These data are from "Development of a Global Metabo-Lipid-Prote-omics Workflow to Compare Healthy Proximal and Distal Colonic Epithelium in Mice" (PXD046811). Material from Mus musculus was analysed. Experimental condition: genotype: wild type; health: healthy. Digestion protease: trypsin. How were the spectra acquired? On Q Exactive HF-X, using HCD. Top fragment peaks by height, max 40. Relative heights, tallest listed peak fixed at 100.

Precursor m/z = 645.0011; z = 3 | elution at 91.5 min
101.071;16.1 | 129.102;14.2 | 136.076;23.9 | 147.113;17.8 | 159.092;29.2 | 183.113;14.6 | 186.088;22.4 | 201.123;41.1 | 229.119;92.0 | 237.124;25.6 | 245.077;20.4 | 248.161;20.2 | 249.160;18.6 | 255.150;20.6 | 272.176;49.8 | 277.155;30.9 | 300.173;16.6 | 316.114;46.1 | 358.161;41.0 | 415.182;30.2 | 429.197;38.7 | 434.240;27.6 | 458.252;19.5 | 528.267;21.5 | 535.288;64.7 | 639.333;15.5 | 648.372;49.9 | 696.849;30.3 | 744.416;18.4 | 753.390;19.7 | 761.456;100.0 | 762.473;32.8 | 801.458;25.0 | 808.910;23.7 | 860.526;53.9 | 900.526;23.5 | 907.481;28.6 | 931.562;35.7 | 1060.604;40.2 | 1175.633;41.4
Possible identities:
1. WLQIN[+0.9840]GEAIYASKPWR (0.90)
Modifications: deamidation on N5
Elemental formula: C91H133N23O24
Mass error: -4.1 ppm
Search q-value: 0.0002
Protein's organism: Mus musculus
Precursor neutral mass: 1931.981 Da
Assigned peaks: y3 at 458.252; y6 at 744.416; y7 at 907.481; y11 2+ at 639.333; y12 2+ at 696.849; y13 2+ at 753.390; b2 at 300.173; y14-NH3 2+ at 808.910; a2 at 272.176; int. IN[+0.9840]GE at 415.182; imm. Q at 101.071; imm. Y at 136.076; imm. W at 159.092